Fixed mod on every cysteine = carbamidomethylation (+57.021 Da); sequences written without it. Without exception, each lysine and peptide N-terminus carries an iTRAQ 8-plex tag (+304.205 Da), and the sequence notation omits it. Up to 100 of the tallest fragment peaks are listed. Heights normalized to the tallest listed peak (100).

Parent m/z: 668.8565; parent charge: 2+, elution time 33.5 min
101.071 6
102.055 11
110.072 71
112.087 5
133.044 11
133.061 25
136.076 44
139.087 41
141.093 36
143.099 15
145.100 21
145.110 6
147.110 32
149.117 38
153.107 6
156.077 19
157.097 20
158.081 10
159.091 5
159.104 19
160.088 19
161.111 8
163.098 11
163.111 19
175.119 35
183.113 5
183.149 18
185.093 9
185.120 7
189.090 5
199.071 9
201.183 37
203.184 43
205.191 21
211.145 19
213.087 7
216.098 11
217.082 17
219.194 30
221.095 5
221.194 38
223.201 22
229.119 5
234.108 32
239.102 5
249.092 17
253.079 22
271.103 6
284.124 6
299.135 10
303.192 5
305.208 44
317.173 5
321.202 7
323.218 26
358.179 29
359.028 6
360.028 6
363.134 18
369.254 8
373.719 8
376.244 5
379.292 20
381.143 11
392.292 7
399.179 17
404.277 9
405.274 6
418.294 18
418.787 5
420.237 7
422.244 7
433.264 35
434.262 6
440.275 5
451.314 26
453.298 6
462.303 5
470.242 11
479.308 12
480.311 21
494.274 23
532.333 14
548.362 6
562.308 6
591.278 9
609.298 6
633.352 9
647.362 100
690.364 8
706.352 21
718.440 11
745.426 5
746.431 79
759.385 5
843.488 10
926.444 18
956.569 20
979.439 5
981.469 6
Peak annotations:
- 133.061: y1 +N
- 234.108: y2 +T
- 381.143: y3 +M[+15.9949]
- 591.278: y5 +PI
- 433.264: b1 +Q
- 532.333: b2 +V
- 647.362: b3 +D
- 746.431: b4 +V
- 843.488: b5 +P
- 956.569: b6 +I
- 216.098: y2-H2O
- 217.082: y2-NH3
- 363.134: y3-H2O
- 405.274: a1
- 718.440: a4
- 358.179: internal PIM[+15.9949]
- 101.071: immonium Q
ID: QVDVPIM[+15.9949]TN, 99%
Mods: oxidation on M7; Monoisotopic mass: 1335.7011 Da; Intensity explained: 25%; Observed mass: 1335.698 Da; Peptide ends: one end was not made by the enzyme; Order taken from the database: none

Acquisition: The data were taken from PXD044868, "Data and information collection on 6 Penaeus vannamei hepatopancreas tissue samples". The sample comes from Penaeus vannamei. Sample conditions: material: hepatopancreas; treatment: white spot syndrome virus infection; time: 12 h post infection. Protein digestion was performed with trypsin. Spectra from Q Exactive HF.